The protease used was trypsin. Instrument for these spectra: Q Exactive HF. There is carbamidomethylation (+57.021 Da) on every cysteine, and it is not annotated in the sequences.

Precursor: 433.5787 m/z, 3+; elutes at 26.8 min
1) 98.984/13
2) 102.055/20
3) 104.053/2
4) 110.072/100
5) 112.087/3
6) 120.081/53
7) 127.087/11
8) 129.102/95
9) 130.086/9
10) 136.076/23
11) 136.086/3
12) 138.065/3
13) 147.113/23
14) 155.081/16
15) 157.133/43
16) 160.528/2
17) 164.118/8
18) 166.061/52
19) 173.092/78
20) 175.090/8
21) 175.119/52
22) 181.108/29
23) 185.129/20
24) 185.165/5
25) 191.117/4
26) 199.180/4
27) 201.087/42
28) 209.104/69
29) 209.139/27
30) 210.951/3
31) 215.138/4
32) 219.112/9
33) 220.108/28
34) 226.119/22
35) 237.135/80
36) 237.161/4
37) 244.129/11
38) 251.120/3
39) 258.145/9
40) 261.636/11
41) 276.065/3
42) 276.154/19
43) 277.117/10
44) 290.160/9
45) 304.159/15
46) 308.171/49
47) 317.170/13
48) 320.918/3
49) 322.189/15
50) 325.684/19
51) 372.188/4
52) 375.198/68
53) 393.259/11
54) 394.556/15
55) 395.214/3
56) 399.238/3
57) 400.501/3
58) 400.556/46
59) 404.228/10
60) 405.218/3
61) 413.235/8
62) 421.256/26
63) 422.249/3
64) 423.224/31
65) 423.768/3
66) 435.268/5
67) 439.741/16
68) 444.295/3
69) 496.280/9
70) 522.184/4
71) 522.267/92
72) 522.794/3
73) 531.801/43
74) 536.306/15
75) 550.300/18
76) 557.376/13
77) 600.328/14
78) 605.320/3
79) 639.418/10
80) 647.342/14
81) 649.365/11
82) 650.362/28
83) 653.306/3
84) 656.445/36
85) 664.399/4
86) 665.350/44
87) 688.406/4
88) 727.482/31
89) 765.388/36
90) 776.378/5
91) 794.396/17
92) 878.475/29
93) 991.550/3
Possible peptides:
1. VHAIIDKFAER, probability 0.99
Mods: none | Formula: C59H95N17O16 | Explained intensity: 64% | Bonds covered: 10 of 10 | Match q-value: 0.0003
Assigned peaks:
| m/z | ion |
|---|---|
| 102.055 | immonium E |
| 110.072 | immonium H |
| 112.087 | immonium R-NH3 |
| 120.081 | immonium F |
| 157.133 | internal-AI-CO |
| 173.092 | internal-AE-CO |
| 175.119 | y_1 |
| 181.108 | internal-HA-CO |
| 185.129 | internal-AI |
| 191.117 | internal-FA-CO |
| 201.087 | internal-AE |
| 209.104 | internal-HA |
| 209.139 | a_2 |
| 219.112 | internal-FA |
| 237.135 | b_2 |
| 244.129 | internal-DK |
| 261.636 | y_4^2 |
| 290.160 | b_3-H2O |
| 304.159 | y_2 |
| 308.171 | b_3 |
| 317.170 | y_5-NH3^2 |
| 322.189 | internal-HAI |
| 325.684 | y_5^2 |
| 375.198 | y_3 |
| 393.259 | a_4 |
| 400.556 | y_10^3 |
| 421.256 | b_4 |
| 435.268 | internal-HAII |
| 439.741 | y_7^2 |
| 496.280 | y_8^2 |
| 522.267 | y_4 |
| 522.794 | y_9-H2O^2 |
| 531.801 | y_9^2 |
| 600.328 | y_10^2 |
| 649.365 | b_6 |
| 650.362 | y_5 |
| 765.388 | y_6 |
| 878.475 | y_7 |
| 991.550 | y_8 |